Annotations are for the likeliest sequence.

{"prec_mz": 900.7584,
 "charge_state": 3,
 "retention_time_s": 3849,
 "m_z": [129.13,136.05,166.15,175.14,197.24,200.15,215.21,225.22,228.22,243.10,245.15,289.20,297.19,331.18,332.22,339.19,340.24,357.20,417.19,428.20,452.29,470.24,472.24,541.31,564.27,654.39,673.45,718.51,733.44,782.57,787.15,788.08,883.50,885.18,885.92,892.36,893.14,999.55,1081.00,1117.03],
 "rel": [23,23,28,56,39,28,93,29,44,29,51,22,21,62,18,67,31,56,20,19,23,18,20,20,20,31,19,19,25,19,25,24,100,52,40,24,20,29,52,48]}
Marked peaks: 136.05 [imm. Y], 166.15 [y2++], 175.14 [y1], 215.21 [a2], 225.22 [b2-H2O], 243.10 [b2], 331.18 [y2], 339.19 [b3-H2O], 357.20 [b3], 428.20 [y3-H2O], 452.29 [b4-H2O], 470.24 [b4], 541.31 [b5], 718.51 [y11++], 787.15 [y12++], 885.18 [y14++]
Putative peptide: EINLAYNNPVHEPDYQEDLDRR 90%
Mods: none
Elemental formula: C116H174N34O41
Calculated monoisotopic mass: 2699.2576 Da
Matched intensity: 45%
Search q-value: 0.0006
Organism: Salmonella phage
Neutral mass: 2699.253 Da
Residues whose order the peaks leave open: E1-I2, Y6-N8, P9-V10, E12-D20

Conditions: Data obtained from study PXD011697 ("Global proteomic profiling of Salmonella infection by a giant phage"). The sample derives from Salmonella phage SPN3US. The sample: material: cells; medium: M9CA medium with glucose. Protease for the digest: trypsin. The spectra were recorded on Orbitrap Fusion Lumos. Fragment tolerance: 0.5 m/z.